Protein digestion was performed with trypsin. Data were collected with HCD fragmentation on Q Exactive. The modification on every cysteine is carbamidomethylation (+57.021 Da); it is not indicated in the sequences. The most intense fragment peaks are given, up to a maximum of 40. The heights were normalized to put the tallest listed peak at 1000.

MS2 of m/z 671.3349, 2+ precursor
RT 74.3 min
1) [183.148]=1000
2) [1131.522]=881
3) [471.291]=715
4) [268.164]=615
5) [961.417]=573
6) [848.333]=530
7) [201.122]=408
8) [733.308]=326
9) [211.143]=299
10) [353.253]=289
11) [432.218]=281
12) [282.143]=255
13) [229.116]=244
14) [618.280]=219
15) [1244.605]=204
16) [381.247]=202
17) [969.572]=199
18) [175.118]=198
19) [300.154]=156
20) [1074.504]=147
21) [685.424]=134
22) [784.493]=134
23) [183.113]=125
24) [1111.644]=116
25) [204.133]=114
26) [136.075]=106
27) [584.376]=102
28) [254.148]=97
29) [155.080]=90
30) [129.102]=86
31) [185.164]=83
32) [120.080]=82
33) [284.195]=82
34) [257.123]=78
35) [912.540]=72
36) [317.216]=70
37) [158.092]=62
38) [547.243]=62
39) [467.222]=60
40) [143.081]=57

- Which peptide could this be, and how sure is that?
  * PLGLLDDADQER (99%)

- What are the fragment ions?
  y1 at 175.118, y3 at 432.218, y4 at 547.243, y5 at 618.280, y6 at 733.308, y7 at 848.333, y8 at 961.417, y9 at 1074.504, y10 at 1131.522, y11 at 1244.605, b2 at 211.143, b3 at 268.164, b4 at 381.247, y1-NH3 at 158.092, a2 at 183.148, a4 at 353.253, internal LD-CO at 201.122, internal LD at 229.116, internal LGL at 284.195

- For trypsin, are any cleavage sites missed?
  No.